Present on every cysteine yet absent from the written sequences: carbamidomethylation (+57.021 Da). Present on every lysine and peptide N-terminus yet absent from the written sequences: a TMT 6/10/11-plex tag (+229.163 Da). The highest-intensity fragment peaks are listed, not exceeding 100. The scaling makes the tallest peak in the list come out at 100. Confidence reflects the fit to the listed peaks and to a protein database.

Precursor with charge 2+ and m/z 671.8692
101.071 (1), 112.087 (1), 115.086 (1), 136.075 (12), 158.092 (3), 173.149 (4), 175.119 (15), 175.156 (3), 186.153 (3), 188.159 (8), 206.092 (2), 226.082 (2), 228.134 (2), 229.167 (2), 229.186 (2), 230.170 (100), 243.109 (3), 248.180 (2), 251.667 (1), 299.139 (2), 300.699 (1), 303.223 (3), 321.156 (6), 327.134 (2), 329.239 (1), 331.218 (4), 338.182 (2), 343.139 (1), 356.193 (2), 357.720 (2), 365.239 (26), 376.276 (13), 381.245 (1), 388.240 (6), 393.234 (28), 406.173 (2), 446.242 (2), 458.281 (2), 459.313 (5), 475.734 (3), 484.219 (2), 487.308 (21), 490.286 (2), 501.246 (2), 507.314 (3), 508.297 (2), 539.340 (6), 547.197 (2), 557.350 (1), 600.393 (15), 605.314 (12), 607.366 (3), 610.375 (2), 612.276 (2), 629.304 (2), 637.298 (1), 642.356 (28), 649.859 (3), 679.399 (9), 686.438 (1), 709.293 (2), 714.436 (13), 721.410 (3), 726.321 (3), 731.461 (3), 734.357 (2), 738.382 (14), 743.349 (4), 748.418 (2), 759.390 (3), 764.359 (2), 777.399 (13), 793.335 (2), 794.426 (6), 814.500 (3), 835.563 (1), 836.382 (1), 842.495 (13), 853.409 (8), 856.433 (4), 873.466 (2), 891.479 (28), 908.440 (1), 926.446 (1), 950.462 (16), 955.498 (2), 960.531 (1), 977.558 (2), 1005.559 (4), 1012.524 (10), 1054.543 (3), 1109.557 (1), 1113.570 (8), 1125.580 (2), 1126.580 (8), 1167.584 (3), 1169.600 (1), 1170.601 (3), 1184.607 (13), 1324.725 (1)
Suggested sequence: TGVINQYYR
Probability: 0.99
Molecular formula: C58[13C]4H96N15[15N]O17
Monoisotopic mass: 1341.7244 Da
Mass error: -0.4 ppm
Explained intensity: 43%
Bond coverage: 8 of 8
Residues whose order the peaks leave open: none
Ions assigned: [(230.170, "cleaved tag"), (487.308, "b3+"), (600.393, "b4+"), (175.119, "y1+"), (714.436, "b5+"), (842.495, "b6+"), (136.075, "Imm-Y"), (1012.524, "y8+"), (388.240, "b2+"), (321.156, "y2-NH3+"), (459.313, "a3+"), (331.218, "b1+"), (1005.559, "b7+"), (743.349, "y5+"), (856.433, "y6+"), (303.223, "a1+"), (726.321, "y5-NH3+"), (814.500, "a6+"), (158.092, "y1-NH3+"), (338.182, "y2+"), (484.219, "y3-NH3+"), (612.276, "y4-NH3+"), (629.304, "y4+"), (955.498, "y7+"), (406.173, "internal NQY"), (501.246, "y3+"), (977.558, "a7+"), (356.193, "internal INQ"), (101.071, "Imm-Q"), (686.438, "a5+"), (112.087, "Imm-R-NH3")]

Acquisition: The proteins had been digested by trypsin. Acquisition instrument: Orbitrap Fusion Lumos.